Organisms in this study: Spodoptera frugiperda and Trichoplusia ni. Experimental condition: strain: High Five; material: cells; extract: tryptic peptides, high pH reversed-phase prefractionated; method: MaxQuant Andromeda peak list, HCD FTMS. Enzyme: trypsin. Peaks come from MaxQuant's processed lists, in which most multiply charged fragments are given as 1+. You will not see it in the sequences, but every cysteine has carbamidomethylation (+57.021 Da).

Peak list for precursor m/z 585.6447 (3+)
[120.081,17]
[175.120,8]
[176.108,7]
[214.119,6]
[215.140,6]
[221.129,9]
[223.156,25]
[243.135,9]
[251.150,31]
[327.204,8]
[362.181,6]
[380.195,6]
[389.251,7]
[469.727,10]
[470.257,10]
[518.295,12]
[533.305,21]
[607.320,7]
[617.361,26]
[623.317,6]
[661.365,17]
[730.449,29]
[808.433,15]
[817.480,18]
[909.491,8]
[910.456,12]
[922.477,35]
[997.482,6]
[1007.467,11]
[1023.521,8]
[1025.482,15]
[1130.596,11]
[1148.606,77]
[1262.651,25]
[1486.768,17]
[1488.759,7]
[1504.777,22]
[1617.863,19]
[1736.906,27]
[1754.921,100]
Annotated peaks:
175.120: y1 +R
389.251: y3 +TL
518.295: y4 +E
617.361: y5 +V
730.449: y6 +I
817.480: y7 +S
1148.606: y10 +PD(-h2o)H
1262.651: y11 +N
1504.777: y13 +EI
1617.863: y14 +L
251.150: b2 +HL
380.195: b3 +E
607.320: b5 +IN
469.727: b8++ +PD(-h2o)H
1025.482: b9 +S
1130.596: y10-H2O
623.317: y11-NH3++
1486.768: y13-H2O
362.181: b3-H2O
1007.467: b9-H2O
223.156: a2
997.482: a9
1754.921: precursor
215.140: int TL
243.135: int LE
Peptide matches:
* HLEINPD(-h2o)HSIVETLR: highly likely
Calculated mass: 1753.9111 Da | Mass error: +0.6 ppm | Backbone bonds with an ion: 11 of 14 | Observed mass: 1753.912 Da | Order not fixed by the main ion series: P6-H8, T13-L14